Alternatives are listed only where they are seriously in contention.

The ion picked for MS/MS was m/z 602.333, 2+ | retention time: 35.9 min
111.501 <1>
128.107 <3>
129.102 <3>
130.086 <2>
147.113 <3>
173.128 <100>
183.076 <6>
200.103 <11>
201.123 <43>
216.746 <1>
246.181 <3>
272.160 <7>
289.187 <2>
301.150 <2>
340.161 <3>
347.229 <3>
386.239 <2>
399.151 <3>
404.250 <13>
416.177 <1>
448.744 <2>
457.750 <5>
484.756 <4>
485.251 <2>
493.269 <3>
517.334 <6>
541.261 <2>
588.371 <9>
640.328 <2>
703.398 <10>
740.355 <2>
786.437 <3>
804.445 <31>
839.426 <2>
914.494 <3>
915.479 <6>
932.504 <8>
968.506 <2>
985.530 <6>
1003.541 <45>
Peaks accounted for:
147.113,y1 +K
246.181,y2 +V
347.229,y3 +T
404.250,y4 +G
517.334,y5 +L
588.371,y6 +A
703.398,y7 +D
804.445,y8 +T
932.504,y9 +Q
1003.541,y10 +A
201.123,b2 +TV
272.160,b3 +A
129.102,y1-H2O
130.086,y1-NH3
386.239,y4-H2O
786.437,y8-H2O
914.494,y9-H2O
915.479,y9-NH3
457.750,y9-H2O 2+
985.530,y10-H2O
493.269,y10-H2O 2+
839.426,b9-H2O
173.128,a2
200.103,internal AQ
301.150,internal AQT
416.177,internal AQTD
Leading candidate: TVAQTDALGTVK
Match confidence: 99%
Modified residues: none
Calculated mass: 1202.6507 Da
Share of listed intensity explained: 91%
Bonds covered: 10 of 11
Source protein: Gmc oxidoreductase (A0A0F7SVI0)
Location: 479-490
Species: Phaffia rhodozyma
Neutral mass: 1202.651 Da
Residues whose order the peaks leave open: T1-V2

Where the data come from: Sampled organism(s): Phaffia rhodozyma. Sample conditions: strain: CBS 6938; material: cells; time: 12 h culture; extract: K-ε-GG ubiquitin remnant peptide enrichment. Digestion was done with trypsin. Fragmentation by HCD; spectra measured on Q Exactive HF-X.